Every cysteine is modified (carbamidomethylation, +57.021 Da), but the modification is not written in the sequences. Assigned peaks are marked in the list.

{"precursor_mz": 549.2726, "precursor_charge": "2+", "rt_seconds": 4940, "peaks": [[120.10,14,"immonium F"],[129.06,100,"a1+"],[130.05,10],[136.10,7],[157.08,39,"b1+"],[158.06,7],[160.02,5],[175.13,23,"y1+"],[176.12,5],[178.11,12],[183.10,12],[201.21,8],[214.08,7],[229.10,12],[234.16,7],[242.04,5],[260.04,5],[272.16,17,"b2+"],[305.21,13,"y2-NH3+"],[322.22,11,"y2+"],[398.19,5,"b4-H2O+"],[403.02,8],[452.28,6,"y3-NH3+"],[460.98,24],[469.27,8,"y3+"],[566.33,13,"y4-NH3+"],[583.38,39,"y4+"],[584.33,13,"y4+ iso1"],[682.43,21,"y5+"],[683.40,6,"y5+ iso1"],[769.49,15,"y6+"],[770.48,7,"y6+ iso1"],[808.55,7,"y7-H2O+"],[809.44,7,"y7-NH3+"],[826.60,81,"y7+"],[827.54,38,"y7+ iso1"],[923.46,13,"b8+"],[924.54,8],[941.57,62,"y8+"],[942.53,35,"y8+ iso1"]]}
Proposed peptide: [Carbamyl]-LDGSVNFFR, probability 85%
Modified residues: carbamylation on the N-terminus
Calculated monoisotopic mass: 1096.5302 Da
Explained intensity: 81%
Bond coverage: 8 of 8
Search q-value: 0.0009

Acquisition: The protease used was trypsin. The spectra were recorded with HCD fragmentation. Low-resolution MS/MS; allow 0.5 m/z on fragment masses.